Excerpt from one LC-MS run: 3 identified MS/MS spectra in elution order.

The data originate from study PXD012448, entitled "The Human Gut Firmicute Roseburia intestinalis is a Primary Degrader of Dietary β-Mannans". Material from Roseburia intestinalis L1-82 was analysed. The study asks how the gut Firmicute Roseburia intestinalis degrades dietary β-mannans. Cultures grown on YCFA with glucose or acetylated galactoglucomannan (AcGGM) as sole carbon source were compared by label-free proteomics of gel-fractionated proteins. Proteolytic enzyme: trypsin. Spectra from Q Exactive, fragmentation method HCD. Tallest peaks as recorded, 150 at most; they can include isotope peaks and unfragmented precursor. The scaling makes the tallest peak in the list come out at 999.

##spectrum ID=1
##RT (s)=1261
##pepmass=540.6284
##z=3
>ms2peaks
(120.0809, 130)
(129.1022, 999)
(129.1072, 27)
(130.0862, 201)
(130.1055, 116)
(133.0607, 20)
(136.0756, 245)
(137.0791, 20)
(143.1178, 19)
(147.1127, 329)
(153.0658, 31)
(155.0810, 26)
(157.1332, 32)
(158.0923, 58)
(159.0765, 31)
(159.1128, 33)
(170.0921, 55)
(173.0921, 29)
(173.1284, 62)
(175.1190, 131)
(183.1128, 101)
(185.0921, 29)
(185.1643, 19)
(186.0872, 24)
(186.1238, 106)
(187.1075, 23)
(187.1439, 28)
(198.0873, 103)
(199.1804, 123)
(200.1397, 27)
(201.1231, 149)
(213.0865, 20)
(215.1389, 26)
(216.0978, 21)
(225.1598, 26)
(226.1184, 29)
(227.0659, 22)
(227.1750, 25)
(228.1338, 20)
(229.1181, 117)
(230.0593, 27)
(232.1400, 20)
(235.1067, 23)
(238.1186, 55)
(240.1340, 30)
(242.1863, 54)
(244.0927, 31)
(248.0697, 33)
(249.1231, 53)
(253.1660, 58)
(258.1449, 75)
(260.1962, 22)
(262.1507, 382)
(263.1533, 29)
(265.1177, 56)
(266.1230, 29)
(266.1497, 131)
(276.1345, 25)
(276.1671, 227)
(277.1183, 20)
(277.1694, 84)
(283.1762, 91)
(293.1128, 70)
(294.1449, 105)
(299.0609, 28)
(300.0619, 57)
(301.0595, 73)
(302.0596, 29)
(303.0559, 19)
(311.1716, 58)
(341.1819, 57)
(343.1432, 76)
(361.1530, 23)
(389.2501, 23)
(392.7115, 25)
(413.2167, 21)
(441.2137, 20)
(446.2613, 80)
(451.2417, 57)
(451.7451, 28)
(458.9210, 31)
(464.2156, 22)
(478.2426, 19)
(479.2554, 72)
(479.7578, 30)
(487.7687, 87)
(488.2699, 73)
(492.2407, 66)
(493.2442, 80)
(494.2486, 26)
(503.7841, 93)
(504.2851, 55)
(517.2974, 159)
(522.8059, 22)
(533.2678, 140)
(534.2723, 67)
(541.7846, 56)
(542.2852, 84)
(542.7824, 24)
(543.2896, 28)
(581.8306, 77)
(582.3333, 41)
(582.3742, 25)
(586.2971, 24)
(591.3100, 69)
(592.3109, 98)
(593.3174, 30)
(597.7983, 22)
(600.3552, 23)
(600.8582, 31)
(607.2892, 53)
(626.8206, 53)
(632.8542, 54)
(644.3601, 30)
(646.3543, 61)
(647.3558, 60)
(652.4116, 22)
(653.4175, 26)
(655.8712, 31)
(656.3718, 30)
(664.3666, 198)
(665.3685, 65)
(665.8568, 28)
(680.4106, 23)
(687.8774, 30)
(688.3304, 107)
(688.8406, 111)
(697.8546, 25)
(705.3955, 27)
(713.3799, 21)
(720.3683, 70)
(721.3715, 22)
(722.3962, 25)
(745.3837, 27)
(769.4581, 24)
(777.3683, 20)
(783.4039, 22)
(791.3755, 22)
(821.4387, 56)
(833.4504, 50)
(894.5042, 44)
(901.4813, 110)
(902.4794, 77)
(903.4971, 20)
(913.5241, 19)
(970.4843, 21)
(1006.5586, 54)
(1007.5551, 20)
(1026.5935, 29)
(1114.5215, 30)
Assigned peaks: 129.1022 y_1-H2O, 147.1127 y_1, 130.0862 y_1-NH3, 201.1231 a_2, 229.1181 b_2, 130.1055 y_1-H2O 13C, 503.7841 y_9²⁺, 581.8306 y_11²⁺, 821.4387 y_7, 504.2851 y_9²⁺ 13C, 242.1863 y_2-H2O, 1006.5586 y_9, 894.5042 b_9-H2O, 582.3333 y_11²⁺ 13C, 644.3601 y_6-CH4SO, 745.3837 y_14-NH3²⁺, 260.1962 y_2, 1007.5551 y_9 13C
Possible identities:
- LDQTGVGKLM(ox)ETAIK - 90%

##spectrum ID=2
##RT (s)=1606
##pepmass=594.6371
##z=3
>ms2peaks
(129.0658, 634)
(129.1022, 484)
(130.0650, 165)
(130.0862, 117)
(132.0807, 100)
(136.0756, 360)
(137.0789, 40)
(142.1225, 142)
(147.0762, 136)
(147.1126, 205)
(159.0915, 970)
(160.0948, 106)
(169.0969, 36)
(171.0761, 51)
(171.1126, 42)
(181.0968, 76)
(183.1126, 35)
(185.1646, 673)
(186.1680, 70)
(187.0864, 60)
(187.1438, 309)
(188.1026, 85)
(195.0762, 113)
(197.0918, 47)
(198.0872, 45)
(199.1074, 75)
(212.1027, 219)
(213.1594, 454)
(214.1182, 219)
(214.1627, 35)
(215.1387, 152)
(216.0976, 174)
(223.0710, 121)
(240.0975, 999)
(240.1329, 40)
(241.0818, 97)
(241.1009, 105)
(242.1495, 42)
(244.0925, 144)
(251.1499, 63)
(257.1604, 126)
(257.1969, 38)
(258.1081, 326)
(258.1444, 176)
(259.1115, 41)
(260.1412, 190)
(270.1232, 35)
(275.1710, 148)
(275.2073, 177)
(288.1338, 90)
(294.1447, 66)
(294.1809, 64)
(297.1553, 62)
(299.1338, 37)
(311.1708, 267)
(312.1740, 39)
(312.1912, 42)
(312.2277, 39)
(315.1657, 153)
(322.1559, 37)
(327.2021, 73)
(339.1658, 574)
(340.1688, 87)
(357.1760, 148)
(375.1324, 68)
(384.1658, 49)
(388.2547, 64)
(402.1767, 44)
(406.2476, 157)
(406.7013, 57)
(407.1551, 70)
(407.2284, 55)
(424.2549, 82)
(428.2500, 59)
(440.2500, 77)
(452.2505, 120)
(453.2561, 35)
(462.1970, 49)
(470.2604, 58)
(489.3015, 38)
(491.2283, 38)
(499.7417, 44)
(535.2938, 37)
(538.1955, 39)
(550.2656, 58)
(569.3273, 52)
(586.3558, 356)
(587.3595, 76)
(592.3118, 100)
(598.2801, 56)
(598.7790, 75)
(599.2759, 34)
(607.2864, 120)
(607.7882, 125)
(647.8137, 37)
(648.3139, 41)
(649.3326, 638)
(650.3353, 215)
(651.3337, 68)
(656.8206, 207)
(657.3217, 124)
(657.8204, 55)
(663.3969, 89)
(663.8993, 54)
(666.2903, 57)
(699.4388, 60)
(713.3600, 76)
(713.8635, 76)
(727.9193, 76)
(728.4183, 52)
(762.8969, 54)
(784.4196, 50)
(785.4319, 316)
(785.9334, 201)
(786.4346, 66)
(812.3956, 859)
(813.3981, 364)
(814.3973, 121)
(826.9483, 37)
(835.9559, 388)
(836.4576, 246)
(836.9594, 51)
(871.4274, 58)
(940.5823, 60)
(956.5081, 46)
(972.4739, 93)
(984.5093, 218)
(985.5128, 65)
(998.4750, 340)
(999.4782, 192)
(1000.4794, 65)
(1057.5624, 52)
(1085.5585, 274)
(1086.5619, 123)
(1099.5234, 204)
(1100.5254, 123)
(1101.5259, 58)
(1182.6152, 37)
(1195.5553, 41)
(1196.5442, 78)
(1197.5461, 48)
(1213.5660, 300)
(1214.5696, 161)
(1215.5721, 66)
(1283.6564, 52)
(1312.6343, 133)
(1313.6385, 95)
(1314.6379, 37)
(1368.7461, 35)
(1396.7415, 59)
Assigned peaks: 240.0975 b_2-H2O, 159.0915 W immonium, 812.3956 y_7, 185.1646 internal VI-CO, 649.3326 y_6, 339.1658 b_3-H2O, 129.1022 y_1-H2O, 213.1594 internal VI, 813.3981 y_7 13C, 136.0756 Y immonium, 998.4750 y_8, 258.1081 b_2, 1213.5660 y_10, 214.1182 internal VN, 650.3353 y_6 13C, 656.8206 y_11²⁺, 147.1126 y_1, 1099.5234 y_9, 999.4782 y_8 13C, 260.1412 internal MK, 275.2073 y_2, 216.0976 internal NT, 1214.5696 y_10 13C, 406.2476 y_3, 315.1657 internal VNT, 357.1760 b_3, 244.0925 internal GGE, 1312.6343 y_11, 607.7882 y_10²⁺ 13C, 657.3217 y_11²⁺ 13C, 1100.5254 y_9 13C, 814.3973 y_7 13C2, 452.2505 b_4-H2O, 607.2864 y_10²⁺, 130.0862 y_1-NH3, 160.0948 W immonium 13C, 241.1009 b_2-H2O 13C, 592.3118 y_5, 241.0818 b_2-NH3, 1313.6385 y_11 13C, 288.1338 internal TW, 340.1688 b_3-H2O 13C, 188.1026 internal NT-CO, 1196.5442 y_10-NH3, 713.3600 y_12²⁺, 713.8635 y_12²⁺ 13C, 598.7790 y_10-NH3²⁺, 327.2021 internal IVN, 186.1680 internal VI-CO 13C, 407.1551 internal YGGE, 375.1324 internal GGEM, 651.3337 y_6 13C2, 1215.5721 y_10 13C2, 1000.4794 y_8 13C2, 297.1553 internal VNT-H2O, 428.2500 internal IVNT, 1101.5259 y_9 13C2, 470.2604 b_4, 550.2656 y_9²⁺, 406.7013 y_7²⁺, 598.2801 y_10-H2O²⁺, 657.8204 y_11²⁺ 13C2, 762.8969 y_13²⁺, 569.3273 b_5, 784.4196 b_7, 384.1658 internal NTW-H2O, 1197.5461 y_10-NH3 13C, 198.0872 internal NT-H2O, 499.7417 y_8²⁺, 402.1767 internal NTW, 259.1115 b_2 13C, 1195.5553 y_10-H2O, 648.3139 y_11-NH3²⁺, 137.0789 Y immonium 13C, 312.2277 internal VIV, 257.1969 y_2-H2O, 491.2283 y_8-NH3²⁺, 1314.6379 y_11 13C2, 535.2938 y_4, 647.8137 y_11-H2O²⁺, 214.1627 internal VI 13C, 270.1232 internal TW-H2O, 453.2561 b_4-H2O 13C, 599.2759 y_10-NH3²⁺ 13C
Possible identities:
- EQVIVNTWYGGEMKK - 99%
Likely also present: ITDETRINAALPTIQK (3+), giving 215.1387 b_2, 275.1710 y_2, 388.2547 y_3, 489.3015 y_4, 586.3558 y_5, 699.4388 y_6, 1085.5585 b_10, 1396.7415 b_13

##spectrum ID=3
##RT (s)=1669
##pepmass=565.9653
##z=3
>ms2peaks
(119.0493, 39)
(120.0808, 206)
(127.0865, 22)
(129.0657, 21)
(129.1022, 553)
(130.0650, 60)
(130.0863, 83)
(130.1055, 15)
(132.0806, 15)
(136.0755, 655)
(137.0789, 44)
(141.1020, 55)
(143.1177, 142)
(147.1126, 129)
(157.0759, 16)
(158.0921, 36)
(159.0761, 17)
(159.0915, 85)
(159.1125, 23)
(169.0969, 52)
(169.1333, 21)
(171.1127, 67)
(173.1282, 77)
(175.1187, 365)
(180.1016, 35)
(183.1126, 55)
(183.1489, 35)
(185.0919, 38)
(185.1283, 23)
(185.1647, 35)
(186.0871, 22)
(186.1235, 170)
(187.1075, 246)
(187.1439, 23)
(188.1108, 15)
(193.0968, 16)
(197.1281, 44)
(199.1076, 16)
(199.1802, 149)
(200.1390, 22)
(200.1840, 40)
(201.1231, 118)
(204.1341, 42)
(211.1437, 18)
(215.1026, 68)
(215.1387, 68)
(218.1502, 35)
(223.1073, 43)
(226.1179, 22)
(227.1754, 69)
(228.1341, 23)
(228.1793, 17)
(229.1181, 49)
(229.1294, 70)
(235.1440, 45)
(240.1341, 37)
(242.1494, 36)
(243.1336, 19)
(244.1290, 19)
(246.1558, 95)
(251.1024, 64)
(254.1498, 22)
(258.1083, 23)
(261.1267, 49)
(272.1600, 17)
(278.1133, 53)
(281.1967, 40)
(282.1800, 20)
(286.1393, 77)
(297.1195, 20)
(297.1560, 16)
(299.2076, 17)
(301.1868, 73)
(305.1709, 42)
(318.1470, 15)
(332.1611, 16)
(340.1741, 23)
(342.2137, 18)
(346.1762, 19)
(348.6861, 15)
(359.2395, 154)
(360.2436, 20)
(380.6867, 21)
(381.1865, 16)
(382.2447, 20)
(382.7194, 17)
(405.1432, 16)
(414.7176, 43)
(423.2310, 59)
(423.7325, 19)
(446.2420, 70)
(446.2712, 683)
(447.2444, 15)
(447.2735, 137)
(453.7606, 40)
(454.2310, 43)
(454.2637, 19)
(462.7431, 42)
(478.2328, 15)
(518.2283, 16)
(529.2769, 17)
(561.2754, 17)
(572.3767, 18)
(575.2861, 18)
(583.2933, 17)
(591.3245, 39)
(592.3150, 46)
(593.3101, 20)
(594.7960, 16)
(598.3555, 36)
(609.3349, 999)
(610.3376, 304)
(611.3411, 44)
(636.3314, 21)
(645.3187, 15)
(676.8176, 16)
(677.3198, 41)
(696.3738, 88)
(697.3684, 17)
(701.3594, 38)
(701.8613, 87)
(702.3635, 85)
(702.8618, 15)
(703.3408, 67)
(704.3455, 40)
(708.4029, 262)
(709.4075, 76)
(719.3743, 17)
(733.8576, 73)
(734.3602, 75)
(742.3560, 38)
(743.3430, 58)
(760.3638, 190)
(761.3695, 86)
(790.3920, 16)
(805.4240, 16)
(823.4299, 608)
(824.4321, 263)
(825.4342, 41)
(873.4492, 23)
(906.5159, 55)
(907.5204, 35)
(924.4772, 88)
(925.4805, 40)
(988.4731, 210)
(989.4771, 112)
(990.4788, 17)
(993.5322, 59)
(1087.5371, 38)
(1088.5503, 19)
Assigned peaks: 609.3349 y_5, 446.2712 y_4, 136.0755 Y immonium, 823.4299 y_7, 175.1187 y_1, 610.3376 y_5 13C, 824.4321 y_7 13C, 708.4029 y_6, 187.1075 internal DV-CO, 988.4731 b_9, 760.3638 b_7, 186.1235 b_2, 359.2395 y_3, 143.1177 internal GI-CO, 447.2735 y_4 13C, 201.1231 internal SL, 989.4771 b_9 13C, 246.1558 y_2, 924.4772 b_9-CH4SO, 761.3695 b_7 13C, 286.1393 internal GID, 173.1282 internal SL-CO, 709.4075 y_6 13C, 446.2420 b_4, 229.1294 y_2-NH3, 215.1026 internal DV, 171.1127 internal GI, 703.3408 b_6, 251.1024 internal YS, 993.5322 y_9, 743.3430 b_7-NH3, 141.1020 b_3-H2O²⁺, 183.1126 internal SL-H2O, 169.0969 b_2-NH3, 229.1181 internal ID, 261.1267 internal LM(ox), 137.0789 Y immonium 13C, 611.3411 y_5 13C2, 223.1073 internal YS-CO, 305.1709 y_5²⁺, 825.4342 y_7 13C2, 704.3455 b_6 13C, 281.1967 b_3-H2O, 925.4805 b_9-CH4SO 13C, 591.3245 y_5-H2O, 742.3560 b_7-H2O, 1087.5371 b_10, 158.0921 y_1-NH3, 185.1283 internal LA, 258.1083 internal EQ, 873.4492 b_8, 254.1498 internal SLA-H2O, 186.0871 internal QG, 380.6867 b_7²⁺, 282.1800 b_3-NH3, 382.2447 b_4-CH4SO, 360.2436 y_3 13C, 342.2137 y_3-NH3, 575.2861 b_5, 990.4788 b_9 13C2, 299.2076 b_3, 272.1600 internal SLA, 381.1865 b_7²⁺ 13C, 518.2283 internal LM(ox)EQ, 805.4240 y_7-H2O, 405.1432 internal M(ox)EQ, 447.2444 b_4 13C, 188.1108 internal DV-CO 13C
Possible identities:
- GKLM(ox)EQGIDVYSLAR - 99%